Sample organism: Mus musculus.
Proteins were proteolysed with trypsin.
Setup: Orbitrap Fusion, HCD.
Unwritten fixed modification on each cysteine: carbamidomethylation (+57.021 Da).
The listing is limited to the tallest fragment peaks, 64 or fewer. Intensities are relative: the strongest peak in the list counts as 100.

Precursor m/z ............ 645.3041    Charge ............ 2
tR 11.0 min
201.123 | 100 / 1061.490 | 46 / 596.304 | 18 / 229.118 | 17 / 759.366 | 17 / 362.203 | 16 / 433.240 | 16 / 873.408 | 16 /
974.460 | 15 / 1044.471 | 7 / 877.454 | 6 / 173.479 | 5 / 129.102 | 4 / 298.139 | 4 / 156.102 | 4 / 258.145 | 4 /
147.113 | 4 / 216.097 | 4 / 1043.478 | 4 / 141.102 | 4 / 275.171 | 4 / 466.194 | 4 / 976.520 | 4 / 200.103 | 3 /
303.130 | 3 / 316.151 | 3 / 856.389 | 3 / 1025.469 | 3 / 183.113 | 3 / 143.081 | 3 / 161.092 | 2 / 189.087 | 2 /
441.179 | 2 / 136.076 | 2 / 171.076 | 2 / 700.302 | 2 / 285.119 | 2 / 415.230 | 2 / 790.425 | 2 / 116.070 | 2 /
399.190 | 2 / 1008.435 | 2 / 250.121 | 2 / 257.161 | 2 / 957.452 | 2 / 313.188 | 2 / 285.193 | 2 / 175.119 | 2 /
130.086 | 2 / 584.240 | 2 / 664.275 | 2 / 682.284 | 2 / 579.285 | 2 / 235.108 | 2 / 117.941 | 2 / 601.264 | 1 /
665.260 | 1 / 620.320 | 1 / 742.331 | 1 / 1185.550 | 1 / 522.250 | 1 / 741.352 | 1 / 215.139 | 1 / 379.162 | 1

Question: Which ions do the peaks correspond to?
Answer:
201.123: a2
1061.490: y9
596.304: y5
229.118: b2
759.366: y6
362.203: y3
433.240: y4
873.408: y7
974.460: y8
1044.471: y9-NH3
129.102: y1-H2O
298.139: b3-H2O
258.145: y2-NH3
147.113: y1
216.097: int. TN
1043.478: y9-H2O
275.171: y2
466.194: int. STNY
303.130: int. STN
316.151: b3
856.389: y7-NH3
161.092: int. ST-CO
189.087: int. ST
441.179: int. NYY
136.076: imm. Y
171.076: int. ST-H2O
285.119: int. STN-H2O
415.230: y4-H2O
399.190: b4-H2O
257.161: y2-H2O
130.086: y1-NH3
235.108: int. YA
741.352: y6-H2O
379.162: int. TNY

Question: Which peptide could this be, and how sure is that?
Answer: DISTNYYASQK
Estimated confidence: confident, 99%

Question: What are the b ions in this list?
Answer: b2 and b3.

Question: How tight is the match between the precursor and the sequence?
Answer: m/z (calc) = 645.3040; error = +0.1 ppm.

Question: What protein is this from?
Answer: Endoplasmin (Hsp90b1, P08113), residues 672 to 682.

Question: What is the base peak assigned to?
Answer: It is a2 at m/z 201.123: the first 2 residues (DI), charge 1+, minus CO.